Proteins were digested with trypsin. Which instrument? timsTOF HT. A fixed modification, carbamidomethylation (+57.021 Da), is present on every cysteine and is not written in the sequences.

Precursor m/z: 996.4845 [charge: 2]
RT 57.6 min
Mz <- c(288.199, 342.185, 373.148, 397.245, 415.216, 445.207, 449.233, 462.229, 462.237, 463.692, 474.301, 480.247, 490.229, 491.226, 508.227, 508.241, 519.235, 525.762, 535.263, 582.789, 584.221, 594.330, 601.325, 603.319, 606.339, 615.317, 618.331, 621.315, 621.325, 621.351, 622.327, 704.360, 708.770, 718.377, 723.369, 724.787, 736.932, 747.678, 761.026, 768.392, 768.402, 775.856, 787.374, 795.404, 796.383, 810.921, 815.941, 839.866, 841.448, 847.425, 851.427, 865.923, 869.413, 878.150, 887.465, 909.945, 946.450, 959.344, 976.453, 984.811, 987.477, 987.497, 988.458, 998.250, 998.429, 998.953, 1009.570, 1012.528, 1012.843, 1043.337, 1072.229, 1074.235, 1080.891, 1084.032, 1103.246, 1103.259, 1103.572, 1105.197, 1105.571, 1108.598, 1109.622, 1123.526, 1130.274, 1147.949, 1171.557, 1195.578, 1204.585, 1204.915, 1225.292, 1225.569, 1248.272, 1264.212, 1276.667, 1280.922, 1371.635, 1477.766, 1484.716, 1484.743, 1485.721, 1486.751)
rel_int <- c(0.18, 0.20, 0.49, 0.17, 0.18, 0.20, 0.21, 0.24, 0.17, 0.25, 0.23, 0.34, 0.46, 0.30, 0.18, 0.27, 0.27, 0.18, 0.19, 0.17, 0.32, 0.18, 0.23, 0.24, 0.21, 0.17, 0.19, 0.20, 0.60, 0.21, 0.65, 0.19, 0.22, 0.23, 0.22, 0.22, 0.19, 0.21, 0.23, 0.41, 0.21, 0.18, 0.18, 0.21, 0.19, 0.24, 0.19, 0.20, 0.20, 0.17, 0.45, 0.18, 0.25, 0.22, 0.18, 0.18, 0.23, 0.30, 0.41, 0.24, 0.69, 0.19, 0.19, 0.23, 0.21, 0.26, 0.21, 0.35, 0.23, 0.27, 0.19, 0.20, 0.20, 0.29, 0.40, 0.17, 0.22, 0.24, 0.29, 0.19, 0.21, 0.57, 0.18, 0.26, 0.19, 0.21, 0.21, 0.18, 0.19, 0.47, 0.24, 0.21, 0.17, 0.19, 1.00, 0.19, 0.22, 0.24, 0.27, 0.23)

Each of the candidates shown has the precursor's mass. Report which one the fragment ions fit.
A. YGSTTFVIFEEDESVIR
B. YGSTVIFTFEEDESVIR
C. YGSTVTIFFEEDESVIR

Selected: B, YGSTVIFTFEEDESVIR. b and y ions matched: 6 for A, 11 for B and 8 for C.

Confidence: high, 99%
Assignments: [(1371.635, "y11"), (987.477, "precursor-H2O++"), (621.325, "b6"), (1123.526, "y9"), (490.229, "b5-H2O"), (851.427, "b8-H2O"), (768.392, "b7"), (976.453, "y8"), (480.247, "a5"), (508.241, "b5"), (1485.721, "y12 isotope"), (603.319, "b6-H2O"), (718.377, "y6"), (474.301, "y4"), (1484.716, "y12"), (288.199, "y2"), (847.425, "y7")]